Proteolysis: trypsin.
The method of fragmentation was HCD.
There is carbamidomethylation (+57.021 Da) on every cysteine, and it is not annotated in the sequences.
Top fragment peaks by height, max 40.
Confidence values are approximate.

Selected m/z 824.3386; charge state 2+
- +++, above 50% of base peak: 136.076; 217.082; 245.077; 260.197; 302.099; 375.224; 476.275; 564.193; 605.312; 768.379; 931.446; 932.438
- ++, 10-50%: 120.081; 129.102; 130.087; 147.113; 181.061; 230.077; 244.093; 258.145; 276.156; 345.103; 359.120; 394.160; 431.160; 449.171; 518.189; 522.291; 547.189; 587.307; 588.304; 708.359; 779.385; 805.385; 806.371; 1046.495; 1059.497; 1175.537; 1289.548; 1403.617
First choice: DENDDQYYETVEK
Posterior probability: 0.99
Molecular formula: C69H98N16O31; Theoretical neutral mass: 1646.6584 Da; Explained intensity: 63%; Bond coverage: 10 of 12; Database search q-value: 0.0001; Measured neutral mass: 1646.663 Da; Order taken from the database: D1-E2
Peaks accounted for:
- y1-H2O+, 129.102
- y1-NH3+, 130.087
- Imm-Y, 136.076
- y1+, 147.113
- a2+, 217.082
- internal ND, 230.077
- internal EN, 244.093
- b2+, 245.077
- y2-H2O+, 258.145
- y2+, 276.156
- internal NDD, 345.103
- b3+, 359.120
- y3+, 375.224
- internal YET, 394.160
- y4+, 476.275
- y5-H2O+, 587.307
- y5+, 605.312
- y6+, 768.379
- y7+, 931.446
- y8+, 1059.497
- y10+, 1289.548